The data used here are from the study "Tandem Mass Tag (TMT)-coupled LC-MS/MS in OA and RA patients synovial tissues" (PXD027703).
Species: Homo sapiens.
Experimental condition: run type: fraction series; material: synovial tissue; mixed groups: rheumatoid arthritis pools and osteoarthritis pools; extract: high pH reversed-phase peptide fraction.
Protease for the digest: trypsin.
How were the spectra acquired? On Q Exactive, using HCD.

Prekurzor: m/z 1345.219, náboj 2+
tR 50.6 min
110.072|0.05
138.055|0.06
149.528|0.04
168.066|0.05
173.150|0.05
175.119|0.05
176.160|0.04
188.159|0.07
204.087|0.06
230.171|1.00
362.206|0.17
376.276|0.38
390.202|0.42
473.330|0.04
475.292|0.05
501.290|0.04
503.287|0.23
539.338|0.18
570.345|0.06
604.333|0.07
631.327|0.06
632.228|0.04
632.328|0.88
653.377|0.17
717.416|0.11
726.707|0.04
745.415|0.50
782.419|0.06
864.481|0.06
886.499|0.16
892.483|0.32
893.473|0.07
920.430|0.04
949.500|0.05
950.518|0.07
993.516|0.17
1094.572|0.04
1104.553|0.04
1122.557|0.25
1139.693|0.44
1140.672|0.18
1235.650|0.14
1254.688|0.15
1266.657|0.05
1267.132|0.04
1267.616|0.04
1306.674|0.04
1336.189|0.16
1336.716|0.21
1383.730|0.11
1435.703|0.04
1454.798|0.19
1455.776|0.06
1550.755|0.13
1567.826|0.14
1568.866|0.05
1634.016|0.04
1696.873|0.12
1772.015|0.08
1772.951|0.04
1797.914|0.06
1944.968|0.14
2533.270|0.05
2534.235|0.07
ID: (tmt)-C(cam)LELFTELAEDK(tmt)ENYK(tmt), confident, 99%
Mods: a TMT 6/10/11-plex tag on the N-terminus, carbamidomethylation on C1, a TMT 6/10/11-plex tag on K12 and a TMT 6/10/11-plex tag on K16
Molecular formula: C112[13C]12H196N23[15N]3O37S
Calculated monoisotopic mass: 2688.4289 Da
Bond coverage: 15 of 15
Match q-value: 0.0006
Organism: Homo sapiens
Precursor neutral mass: 2688.423 Da
Residues the ladder does not order: none
Annotated peaks:
ion	m/z
tag ion	230.17
b3	632.33
b4	745.42
y5	1139.69
b1	390.20
y1	376.28
b5	892.48
b7	1122.56
b2	503.29
parent-NH3^2	1336.72
y8	1454.80
y2	539.34
y3	653.38
b6	993.52
a1	362.21
y6	1254.69
b8	1235.65
b11	1550.76
a4	717.42
y7	1383.73
a3	604.33
y4	782.42
a5	864.48
a2	475.29
b9	1306.67
a7	1094.57
b7-H2O	1104.55